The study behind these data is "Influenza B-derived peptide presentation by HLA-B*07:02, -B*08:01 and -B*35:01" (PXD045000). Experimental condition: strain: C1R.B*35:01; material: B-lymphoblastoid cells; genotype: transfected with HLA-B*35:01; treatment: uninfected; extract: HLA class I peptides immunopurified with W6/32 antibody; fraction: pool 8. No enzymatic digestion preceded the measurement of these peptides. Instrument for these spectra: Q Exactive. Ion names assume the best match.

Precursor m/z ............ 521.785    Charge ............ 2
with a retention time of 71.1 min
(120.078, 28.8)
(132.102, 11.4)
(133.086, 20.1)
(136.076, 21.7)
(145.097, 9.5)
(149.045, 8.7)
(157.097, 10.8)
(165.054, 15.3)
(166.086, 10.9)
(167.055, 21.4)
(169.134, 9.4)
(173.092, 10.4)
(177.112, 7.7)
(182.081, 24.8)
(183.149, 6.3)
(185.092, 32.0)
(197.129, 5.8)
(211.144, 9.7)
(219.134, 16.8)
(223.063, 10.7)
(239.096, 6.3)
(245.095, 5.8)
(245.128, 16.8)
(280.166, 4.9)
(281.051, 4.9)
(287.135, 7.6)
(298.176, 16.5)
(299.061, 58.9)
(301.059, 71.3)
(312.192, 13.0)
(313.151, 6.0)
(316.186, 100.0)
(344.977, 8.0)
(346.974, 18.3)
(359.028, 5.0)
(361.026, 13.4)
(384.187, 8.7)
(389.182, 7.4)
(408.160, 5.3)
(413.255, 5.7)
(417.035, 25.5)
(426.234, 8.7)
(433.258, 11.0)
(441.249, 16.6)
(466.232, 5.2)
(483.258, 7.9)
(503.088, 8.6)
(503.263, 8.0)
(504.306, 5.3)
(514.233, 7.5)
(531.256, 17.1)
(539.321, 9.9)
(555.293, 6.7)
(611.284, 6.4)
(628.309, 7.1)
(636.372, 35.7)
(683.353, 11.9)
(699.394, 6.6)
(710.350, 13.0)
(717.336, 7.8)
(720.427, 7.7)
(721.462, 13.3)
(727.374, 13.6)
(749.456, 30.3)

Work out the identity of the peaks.
132.102 = y1 | 145.097 = a2 | 173.092 = b2 | 219.134 = y2 | 287.135 = b3 | 298.176 = y3-18 | 316.186 = y3 | 384.187 = b4 | 441.249 = internal PFPV | 503.263 = a5 | 514.233 = b5-17 | 531.256 = b5 | 611.284 = b6-17 | 628.309 = b6 | 710.350 = b7-17 | 727.374 = b7

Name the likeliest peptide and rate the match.
TANPFPVPSL
Estimated probability: 99%

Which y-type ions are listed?
y1, y2 and y3.

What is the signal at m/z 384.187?
m/z 384.187 is b4: the first 4 residues (TANP), charge 1+.